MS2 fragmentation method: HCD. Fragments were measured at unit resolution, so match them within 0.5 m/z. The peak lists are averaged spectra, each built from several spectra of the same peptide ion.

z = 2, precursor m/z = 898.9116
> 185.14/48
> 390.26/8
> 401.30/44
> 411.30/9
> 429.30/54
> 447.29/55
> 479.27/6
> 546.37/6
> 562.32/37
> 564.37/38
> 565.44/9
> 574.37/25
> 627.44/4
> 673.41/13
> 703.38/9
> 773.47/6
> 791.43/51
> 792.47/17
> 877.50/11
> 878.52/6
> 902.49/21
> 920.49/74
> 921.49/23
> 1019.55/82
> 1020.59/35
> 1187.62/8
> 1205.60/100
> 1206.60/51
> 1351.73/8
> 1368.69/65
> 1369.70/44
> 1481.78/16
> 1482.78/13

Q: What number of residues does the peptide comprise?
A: It has 16 residues.

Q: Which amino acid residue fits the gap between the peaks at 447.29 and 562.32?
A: The distance between the peaks is 115.03, which fits the residue mass of aspartate (D), 115.03.

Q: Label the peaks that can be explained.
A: y(4) = 390.26, y(5) +G = 447.29, y(6) +D = 562.32, y(8) +TQ = 791.43, y(9) +E = 920.49, y(10) +V = 1019.55, y(11) +W = 1205.60, y(12) +Y = 1368.69, y(13) +L = 1481.78, b(2) +PS = 185.14, b(4) +ML = 429.30, b(7) +YWV = 877.50, y(7)-NH3 = 673.41, y(8)-H2O = 773.47, y(9)-H2O = 902.49, y(11)-H2O = 1187.62, y(12)-NH3 = 1351.73, b(4)-H2O = 411.30, b(5)-H2O = 574.37, a(4) = 401.30, a(5) = 564.37, y(8)+i = 792.47, b(7)+i = 878.52, y(9)+i = 921.49, y(10)+i = 1020.59, y(11)+i = 1206.60, y(12)+i = 1369.70, y(13)+i = 1482.78

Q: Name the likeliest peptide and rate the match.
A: PSMLYWVETQDGGDAK
Conf.: high

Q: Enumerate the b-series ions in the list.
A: b2, b4 and b7.

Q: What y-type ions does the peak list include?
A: y4, y5, y6, y8, y9, y10, y11, y12 and y13.

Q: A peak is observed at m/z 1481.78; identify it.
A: You are looking at y(13) at m/z 1481.78, which corresponds to the last 13 residues (LYWVETQDGGDAK), charge 1+.

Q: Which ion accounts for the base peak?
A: m/z 1205.60 is y(11): the last 11 residues (WVETQDGGDAK), charge 1+.